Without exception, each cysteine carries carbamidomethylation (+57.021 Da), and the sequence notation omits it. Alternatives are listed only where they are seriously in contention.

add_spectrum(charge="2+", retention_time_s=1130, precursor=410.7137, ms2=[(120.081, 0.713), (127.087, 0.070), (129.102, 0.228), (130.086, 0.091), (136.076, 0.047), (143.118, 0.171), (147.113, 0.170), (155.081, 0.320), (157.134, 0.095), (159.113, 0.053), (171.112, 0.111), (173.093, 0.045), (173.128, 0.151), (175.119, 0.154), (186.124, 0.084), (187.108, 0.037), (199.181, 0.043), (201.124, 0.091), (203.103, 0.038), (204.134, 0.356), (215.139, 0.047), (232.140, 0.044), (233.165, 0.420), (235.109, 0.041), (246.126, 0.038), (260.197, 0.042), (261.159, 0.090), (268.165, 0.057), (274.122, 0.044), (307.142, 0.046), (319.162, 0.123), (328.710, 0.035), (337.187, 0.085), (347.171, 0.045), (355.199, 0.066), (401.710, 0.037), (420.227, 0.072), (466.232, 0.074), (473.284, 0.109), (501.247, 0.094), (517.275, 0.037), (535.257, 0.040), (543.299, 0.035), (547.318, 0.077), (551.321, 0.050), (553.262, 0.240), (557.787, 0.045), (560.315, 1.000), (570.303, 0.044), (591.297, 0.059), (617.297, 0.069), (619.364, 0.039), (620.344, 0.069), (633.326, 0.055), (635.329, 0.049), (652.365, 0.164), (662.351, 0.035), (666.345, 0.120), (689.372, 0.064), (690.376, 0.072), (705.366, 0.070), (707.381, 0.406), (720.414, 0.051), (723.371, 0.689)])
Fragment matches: 147.11 [y1 +K], 204.13 [y2 +G], 319.16 [y3 +D], 466.23 [y4 +F], 553.26 [y5 +S], 666.35 [y6 +L], 723.37 [y7 +G], 155.08 [b2 +PG], 268.17 [b3 +L], 355.20 [b4 +S], 617.30 [b6 +FD], 129.10 [y1-H2O], 130.09 [y1-NH3], 186.12 [y2-H2O], 187.11 [y2-NH3], 535.26 [y5-H2O], 705.37 [y7-H2O], 337.19 [b4-H2O], 127.09 [a2], 401.71 [prec-H2O(2+)], 143.12 [int GL-CO], 171.11 [int GL], 173.13 [int LS-CO], 201.12 [int LS], 235.11 [int SF], 120.08 [immonium F]
Best hit: PGLSFDGK
Est. probability: 0.99
Other possibilities: none
Modified residues: none | Calculated mass: 819.4127 Da | Cleavages seen: 7 of 7 | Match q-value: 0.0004

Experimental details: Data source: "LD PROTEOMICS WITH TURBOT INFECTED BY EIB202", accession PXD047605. Material from Scophthalmus maximus was analysed. Conditions of this sample: material: liver lipid droplets; time: 48 hours post-injection; treatment: PBS injection (control). Peptides were produced with trypsin as the protease. The spectra come from Q Exactive HF, and fragmentation was by HCD.